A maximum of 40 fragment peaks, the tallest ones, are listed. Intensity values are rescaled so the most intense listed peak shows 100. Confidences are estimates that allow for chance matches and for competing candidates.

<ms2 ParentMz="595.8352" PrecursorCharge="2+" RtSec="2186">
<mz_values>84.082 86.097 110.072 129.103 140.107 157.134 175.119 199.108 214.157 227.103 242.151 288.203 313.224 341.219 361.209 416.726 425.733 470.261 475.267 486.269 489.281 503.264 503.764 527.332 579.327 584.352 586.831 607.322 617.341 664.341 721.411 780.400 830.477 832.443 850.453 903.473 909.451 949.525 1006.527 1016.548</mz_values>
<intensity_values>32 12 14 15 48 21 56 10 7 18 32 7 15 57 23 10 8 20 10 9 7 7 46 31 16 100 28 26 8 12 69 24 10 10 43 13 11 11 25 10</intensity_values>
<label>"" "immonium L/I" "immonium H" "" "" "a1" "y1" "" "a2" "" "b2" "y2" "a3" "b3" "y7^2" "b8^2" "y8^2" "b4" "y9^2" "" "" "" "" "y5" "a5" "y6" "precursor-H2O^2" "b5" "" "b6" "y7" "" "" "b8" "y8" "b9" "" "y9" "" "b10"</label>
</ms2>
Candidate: K[+56.0262]GVEHGPAAIR
Confidence in the match: 80%
Other contenders: [+56.0262]-KGVEHGPAAIR [10%]
The peaks do not settle the modification site.
Taxon: Homo sapiens
Observed mass: 1189.656 Da

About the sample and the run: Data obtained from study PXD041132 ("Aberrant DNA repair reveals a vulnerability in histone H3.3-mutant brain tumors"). Organism of origin: Homo sapiens. The sample: strain: U2OS; material: cells (histone gel bands from total extract). The protease here was trypsin. Tandem mass spectra were obtained on Q Exactive HF by means of HCD fragmentation.